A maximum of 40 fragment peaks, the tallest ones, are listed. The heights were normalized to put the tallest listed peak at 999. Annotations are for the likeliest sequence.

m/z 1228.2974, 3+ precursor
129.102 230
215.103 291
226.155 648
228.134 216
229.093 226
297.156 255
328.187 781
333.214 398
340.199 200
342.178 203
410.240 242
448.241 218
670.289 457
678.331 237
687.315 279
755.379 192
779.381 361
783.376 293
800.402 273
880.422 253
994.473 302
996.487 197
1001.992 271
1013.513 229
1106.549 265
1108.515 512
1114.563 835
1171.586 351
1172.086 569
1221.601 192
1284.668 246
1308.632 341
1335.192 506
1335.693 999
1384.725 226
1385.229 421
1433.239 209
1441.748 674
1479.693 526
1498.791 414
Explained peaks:
| m/z | ion |
|---|---|
| 333.214 | y3 |
| 448.241 | y4 |
| 678.331 | y6 |
| 779.381 | y7 |
| 880.422 | y8 |
| 994.473 | y9 |
| 1108.515 | y10 |
| 1221.601 | y11 |
| 1308.632 | y12 |
| 1479.693 | y14 |
| 1001.992 | y19^2 |
| 1171.586 | y22^2 |
| 1284.668 | y24^2 |
| 1335.192 | y25^2 |
| 1384.725 | y26^2 |
| 1441.748 | y27^2 |
| 215.103 | b2 |
| 328.187 | b3 |
| 687.315 | b6 |
| 800.402 | b7 |
| 1013.513 | b9 |
| 1114.563 | b10 |
| 129.102 | y1-18 |
| 1433.239 | y27-17^2 |
| 670.289 | b6-17 |
| 783.376 | b7-17 |
| 996.487 | b9-17 |
| 226.155 | int(PK) |
| 228.134 | int(NI) |
| 229.093 | int(NN) |
| 297.156 | int(PAQ) |
| 340.199 | int(NPK) |
| 342.178 | int(NNI) |
| 1172.086 | y22^2 M+1 |
| 1335.693 | y25^2 M+1 |
| 1385.229 | y26^2 M+1 |
Peptide: VDLMNNINVTIINPKPAQNLGNSLNNTTTEDSVK at M+1 - fairly confident
Residues the ladder does not order: V1-D2, M4-N6, N13-K15, P16-L20, G21-N22, T29-E30, S32-K34

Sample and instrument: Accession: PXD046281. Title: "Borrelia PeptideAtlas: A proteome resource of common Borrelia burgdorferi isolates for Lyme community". The sample was sourced from Borreliella burgdorferi. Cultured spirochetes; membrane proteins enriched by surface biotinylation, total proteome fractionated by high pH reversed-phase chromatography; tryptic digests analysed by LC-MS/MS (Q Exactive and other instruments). Conditions of this sample: run type: fraction series; strain: B31-5A4; extract: total proteome, high pH reversed-phase fractionation; fraction: fraction 9.